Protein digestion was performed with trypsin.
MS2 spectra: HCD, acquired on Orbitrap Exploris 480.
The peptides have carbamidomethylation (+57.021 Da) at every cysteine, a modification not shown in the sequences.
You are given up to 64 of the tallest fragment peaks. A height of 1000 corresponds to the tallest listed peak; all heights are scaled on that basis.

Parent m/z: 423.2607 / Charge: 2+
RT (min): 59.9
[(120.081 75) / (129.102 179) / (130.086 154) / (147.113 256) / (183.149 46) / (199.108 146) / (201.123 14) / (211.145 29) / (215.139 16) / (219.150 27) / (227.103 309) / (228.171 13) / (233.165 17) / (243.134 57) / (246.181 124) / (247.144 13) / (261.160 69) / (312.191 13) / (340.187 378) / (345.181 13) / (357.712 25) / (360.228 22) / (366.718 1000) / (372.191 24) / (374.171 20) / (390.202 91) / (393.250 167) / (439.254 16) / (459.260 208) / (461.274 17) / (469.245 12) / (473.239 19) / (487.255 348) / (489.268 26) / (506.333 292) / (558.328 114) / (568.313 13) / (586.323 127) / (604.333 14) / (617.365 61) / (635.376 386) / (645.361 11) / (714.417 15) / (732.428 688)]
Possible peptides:
1) IPELFVK (0.99)
Modifications: none
Mass error: +1.2 ppm
Explained intensity: 92%
Cleavages seen: 6 of 6
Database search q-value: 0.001
Ion assignments: imm F = 120.081, y1-H2O = 129.102, y1-NH3 = 130.086, y1 = 147.113, a2 = 183.149, int PE-CO = 199.108, b2 = 211.145, int EL-CO = 215.139, int FV-CO = 219.150, int PE = 227.103, y2-H2O = 228.171, int LF-CO = 233.165, int EL = 243.134, y2 = 246.181, int FV = 247.144, int LF = 261.160, a3 = 312.191, b3 = 340.187, y6-H2O++ = 357.712, int LFV = 360.228, y6++ = 366.718, int ELF-H2O = 372.191, int ELF = 390.202, y3 = 393.250, int PELF = 487.255, int ELFV = 489.268, y4 = 506.333, int PELFV = 586.323, y5-H2O = 617.365, y5 = 635.376, y6-H2O = 714.417, y6 = 732.428